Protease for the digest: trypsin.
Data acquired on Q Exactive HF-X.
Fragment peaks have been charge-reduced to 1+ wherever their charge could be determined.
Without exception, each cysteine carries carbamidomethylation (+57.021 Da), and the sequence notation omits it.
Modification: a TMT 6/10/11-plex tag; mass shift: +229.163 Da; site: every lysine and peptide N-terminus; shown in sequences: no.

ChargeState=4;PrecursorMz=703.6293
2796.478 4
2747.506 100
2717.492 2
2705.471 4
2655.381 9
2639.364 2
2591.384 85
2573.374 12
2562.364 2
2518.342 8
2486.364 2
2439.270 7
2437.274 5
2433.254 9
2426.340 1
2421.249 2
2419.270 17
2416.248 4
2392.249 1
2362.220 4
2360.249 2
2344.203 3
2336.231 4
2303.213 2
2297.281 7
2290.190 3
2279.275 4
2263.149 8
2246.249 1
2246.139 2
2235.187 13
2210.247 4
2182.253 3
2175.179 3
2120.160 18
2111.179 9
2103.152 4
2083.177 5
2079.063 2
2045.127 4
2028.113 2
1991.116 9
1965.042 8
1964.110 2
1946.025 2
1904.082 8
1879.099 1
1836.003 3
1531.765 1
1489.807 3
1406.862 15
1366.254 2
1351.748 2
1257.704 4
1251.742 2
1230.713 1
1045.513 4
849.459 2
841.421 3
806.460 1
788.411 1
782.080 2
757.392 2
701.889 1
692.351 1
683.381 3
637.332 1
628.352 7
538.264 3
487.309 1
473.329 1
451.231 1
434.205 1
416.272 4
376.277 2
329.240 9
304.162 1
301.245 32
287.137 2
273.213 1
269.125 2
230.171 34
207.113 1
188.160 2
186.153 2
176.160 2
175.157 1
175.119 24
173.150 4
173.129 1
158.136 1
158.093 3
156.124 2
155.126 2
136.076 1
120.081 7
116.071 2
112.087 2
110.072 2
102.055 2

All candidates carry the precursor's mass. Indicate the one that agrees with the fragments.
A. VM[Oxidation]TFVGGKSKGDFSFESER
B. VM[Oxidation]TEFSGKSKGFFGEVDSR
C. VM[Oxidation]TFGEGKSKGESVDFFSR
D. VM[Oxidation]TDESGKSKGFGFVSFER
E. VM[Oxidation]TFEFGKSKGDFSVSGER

Pick D, VM[Oxidation]TDESGKSKGFGFVSFER. Series b and y, matched ions: 5 for A, 4 for B, 4 for C, 18 for D and 5 for E.

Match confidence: firm, 99%
Annotated peaks: {"102.055": "immonium E", "112.087": "immonium R-NH3", "120.081": "immonium F", "158.093": "y1-NH3", "175.119": "y1", "230.171": "cleaved tag", "287.137": "y2-NH3", "301.245": "a1", "304.162": "y2", "329.240": "b1", "434.205": "y3-NH3", "451.231": "y3", "538.264": "y4", "628.352": "b4-CH4SO", "637.332": "y5", "692.351": "b4", "701.889": "y10^2+", "757.392": "b5-CH4SO", "841.421": "y7", "1045.513": "y9", "1489.807": "y11", "1904.082": "y13", "1964.110": "b13-CH4SO", "1991.116": "y14", "2028.113": "b13", "2111.179": "b14-CH4SO", "2120.160": "y15", "2175.179": "b14", "2210.247": "b15-CH4SO", "2235.187": "y16", "2297.281": "b16-CH4SO", "2336.231": "y17", "2419.270": "y18-CH4SO"}